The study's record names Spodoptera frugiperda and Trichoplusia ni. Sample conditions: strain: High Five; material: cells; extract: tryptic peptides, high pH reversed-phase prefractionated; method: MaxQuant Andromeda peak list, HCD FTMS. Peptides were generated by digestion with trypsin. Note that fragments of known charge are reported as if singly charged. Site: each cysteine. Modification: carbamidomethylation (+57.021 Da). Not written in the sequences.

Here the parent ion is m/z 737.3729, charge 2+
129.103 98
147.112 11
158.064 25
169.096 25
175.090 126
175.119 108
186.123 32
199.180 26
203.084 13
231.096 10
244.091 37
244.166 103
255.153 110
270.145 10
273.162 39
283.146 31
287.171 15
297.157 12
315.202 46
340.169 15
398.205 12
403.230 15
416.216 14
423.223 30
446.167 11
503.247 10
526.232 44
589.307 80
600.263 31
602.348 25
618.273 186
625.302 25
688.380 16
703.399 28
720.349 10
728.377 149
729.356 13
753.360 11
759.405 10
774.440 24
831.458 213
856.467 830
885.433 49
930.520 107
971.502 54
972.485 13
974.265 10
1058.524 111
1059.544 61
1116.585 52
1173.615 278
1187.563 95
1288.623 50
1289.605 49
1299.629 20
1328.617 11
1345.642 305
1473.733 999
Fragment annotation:
175.119: y1 +R
403.230: y3 +LD
589.307: y4 +W
688.380: y5 +V
759.405: y6 +A
856.467: y7 +P
971.502: y8 +D
1058.524: y9 +S
1187.563: y10 +E
1288.623: y11 +T
1345.642: y12 +G
186.123: b2 +KG
287.171: b3 +T
416.216: b4 +E
503.247: b5 +S
618.273: b6 +D
885.433: b9 +PAV
1299.629: b12 +WLD
1328.617: y12-NH3
169.096: b2-NH3
270.145: b3-NH3
398.205: b4-H2O
600.263: b6-H2O
728.377: precursor-H2O++
1473.733: precursor
231.096: int(TE)
Top hit: KGTESDPAVWLDR (almost certain)
Precursor mass error: +3.6 ppm
Intensity explained: 66%
Cleavages seen: 11 of 12
Protein match: Transportin-3 (LOC113497709, A0A7E5VXY6)
Organism: Trichoplusia ni
Precursor neutral mass: 1472.731 Da
Residues the ladder does not order: L11-D12